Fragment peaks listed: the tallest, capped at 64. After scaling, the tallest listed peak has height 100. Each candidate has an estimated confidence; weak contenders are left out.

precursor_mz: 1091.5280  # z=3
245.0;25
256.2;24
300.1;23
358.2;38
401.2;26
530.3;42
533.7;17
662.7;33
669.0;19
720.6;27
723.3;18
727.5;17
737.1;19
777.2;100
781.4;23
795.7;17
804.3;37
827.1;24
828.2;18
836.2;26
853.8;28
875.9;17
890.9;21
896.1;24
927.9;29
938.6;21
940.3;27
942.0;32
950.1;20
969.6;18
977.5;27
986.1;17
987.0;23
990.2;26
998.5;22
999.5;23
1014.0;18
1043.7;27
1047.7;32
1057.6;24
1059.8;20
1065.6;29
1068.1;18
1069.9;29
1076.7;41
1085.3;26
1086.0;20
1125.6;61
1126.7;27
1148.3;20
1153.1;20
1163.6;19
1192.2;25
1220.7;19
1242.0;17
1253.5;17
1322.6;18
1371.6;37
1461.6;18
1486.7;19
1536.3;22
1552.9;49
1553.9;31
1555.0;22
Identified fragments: nothing assigned
ID: unidentified
Precursor neutral mass: 3271.562 Da

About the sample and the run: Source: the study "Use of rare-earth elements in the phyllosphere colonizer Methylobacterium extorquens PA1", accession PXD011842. Sample from Methylorubrum extorquens PA1. Conditions of this sample: strain: PA1; material: bacterial cells. The sample was digested using trypsin. Note that the data were acquired on Orbitrap Fusion with HCD fragmentation. Fragment m/z values are accurate only to about 0.5.